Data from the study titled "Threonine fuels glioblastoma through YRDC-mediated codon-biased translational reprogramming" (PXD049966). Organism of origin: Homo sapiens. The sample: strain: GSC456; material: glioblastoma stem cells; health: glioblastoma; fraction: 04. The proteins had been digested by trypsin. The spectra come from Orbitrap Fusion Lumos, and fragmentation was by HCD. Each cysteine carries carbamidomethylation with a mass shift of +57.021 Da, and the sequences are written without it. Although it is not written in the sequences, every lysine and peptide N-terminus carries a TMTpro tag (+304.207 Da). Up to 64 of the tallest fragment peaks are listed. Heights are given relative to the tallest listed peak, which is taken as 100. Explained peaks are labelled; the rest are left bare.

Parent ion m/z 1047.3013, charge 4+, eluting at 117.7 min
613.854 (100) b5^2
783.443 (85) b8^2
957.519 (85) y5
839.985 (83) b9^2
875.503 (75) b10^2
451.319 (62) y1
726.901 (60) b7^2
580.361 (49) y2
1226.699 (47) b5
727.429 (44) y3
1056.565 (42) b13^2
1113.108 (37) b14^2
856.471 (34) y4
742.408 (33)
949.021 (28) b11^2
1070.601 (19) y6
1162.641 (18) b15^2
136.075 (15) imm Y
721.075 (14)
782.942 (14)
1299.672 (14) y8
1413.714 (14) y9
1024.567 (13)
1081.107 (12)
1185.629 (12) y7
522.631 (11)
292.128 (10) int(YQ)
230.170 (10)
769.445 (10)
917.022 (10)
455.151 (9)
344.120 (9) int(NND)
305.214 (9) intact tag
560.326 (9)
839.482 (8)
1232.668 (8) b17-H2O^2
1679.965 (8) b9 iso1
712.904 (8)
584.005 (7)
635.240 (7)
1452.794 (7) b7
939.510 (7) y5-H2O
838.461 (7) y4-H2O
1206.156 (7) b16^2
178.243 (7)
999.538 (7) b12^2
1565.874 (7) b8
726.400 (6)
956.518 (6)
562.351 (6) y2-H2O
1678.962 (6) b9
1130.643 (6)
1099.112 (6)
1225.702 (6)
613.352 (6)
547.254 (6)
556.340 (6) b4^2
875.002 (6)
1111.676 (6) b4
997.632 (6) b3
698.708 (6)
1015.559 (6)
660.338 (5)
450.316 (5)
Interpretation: PYKNDPEILAM(+15.99)TNLVSAYQNNDITEFEK (confidence 99%)
Molecular formula: C168[13C]21H296N38[15N]6O59S; Calculated mass: 4185.1762 Da; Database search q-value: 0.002; Taxon: Homo sapiens; Precursor neutral mass: 4185.176 Da; Residues whose order the peaks leave open: P1-K3, P6-E7, A17-Q19